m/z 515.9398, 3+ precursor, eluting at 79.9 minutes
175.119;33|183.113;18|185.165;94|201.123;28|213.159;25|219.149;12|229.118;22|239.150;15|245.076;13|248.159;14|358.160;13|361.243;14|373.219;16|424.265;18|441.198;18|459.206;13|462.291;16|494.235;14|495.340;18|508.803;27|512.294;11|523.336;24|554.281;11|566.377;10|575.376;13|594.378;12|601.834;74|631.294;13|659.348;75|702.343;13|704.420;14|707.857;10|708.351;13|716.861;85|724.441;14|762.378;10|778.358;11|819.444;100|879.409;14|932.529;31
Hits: {"IDDGEFQLVRPTR": "99%"}
Calculated mass: 1544.7947 Da | Intensity explained: 53% | Cleavages seen: 6 of 12 | Protein's organism: Ruegeria pomeroyi | Measured neutral mass: 1544.798 Da | Order not fixed by the main ion series: G4-E5, F6-R10, P11-T12
Explained peaks: y1 at 175.119, LV-CO internal at 185.165, a2 at 201.123, LV internal at 213.159, b2 at 229.118, y3 at 373.219, y8²⁺ at 508.803, y4-NH3 at 512.294, y10²⁺ at 601.834, y11²⁺ at 659.348, y12-H2O²⁺ at 707.857, y12-NH3²⁺ at 708.351, y12²⁺ at 716.861, y6-NH3 at 724.441
Probably co-isolated: VRPAVAQDGGDITFHGFDR (4+, m/z 515.26): b4 at 424.265, y4 at 494.235, b5 at 523.336, y5 at 631.294, y6 at 778.358, y7 at 879.409

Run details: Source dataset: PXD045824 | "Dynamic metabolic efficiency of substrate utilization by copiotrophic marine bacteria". The study's record names Alteromonas macleodii and Ruegeria pomeroyi DSS-3. Sample conditions: strain: DSS-3; material: cells; medium: acetate. Enzyme: trypsin. Note that the instrument was Orbitrap Fusion.